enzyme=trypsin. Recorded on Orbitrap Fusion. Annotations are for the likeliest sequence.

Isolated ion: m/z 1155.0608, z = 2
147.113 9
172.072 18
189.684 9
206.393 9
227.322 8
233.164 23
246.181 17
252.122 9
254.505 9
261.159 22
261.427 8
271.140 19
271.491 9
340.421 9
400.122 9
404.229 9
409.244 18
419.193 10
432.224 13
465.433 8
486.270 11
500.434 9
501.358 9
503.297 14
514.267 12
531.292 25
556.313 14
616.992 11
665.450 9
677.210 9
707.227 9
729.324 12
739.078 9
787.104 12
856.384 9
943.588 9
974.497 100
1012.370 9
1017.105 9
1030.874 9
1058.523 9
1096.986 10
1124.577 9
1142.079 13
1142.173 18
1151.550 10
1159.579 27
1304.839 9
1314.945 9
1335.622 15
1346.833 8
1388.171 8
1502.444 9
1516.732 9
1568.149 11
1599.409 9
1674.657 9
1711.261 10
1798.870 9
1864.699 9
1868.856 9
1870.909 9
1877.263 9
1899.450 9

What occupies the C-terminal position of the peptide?
Residue: lysine (K).

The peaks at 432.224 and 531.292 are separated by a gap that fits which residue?
The gap is 99.068, which matches valine (V), residue mass 99.068.

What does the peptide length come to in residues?
20 amino acid residues.

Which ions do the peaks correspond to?
147.113 -> y1, 246.181 -> y2, 409.244 -> y3, 556.313 -> y4, 974.497 -> y8, 1159.579 -> y10, 1516.732 -> y13, 261.159 -> b2, 432.224 -> b4, 531.292 -> b5, 1335.622 -> b12, 514.267 -> b5-NH3, 233.164 -> a2, 404.229 -> a4, 503.297 -> a5, 271.140 -> int(GNV), 419.193 -> int(PGTY), 729.324 -> int(PGTYFY)

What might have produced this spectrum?
FIGNVFDDELGQPGTYFYVK
Match confidence: confident, 99%

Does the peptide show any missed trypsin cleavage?
No missed sites.

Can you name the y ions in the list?
y1, y2, y3, y4, y8, y10 and y13.

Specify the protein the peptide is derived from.
Phosphoglycerate dehydrogenase (CHLRE_07g344400v5, A0A2K3DKV5), residues 485 to 504.

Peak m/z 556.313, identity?
You are looking at y4 at m/z 556.313, which corresponds to the last 4 residues (FYVK), charge 1+.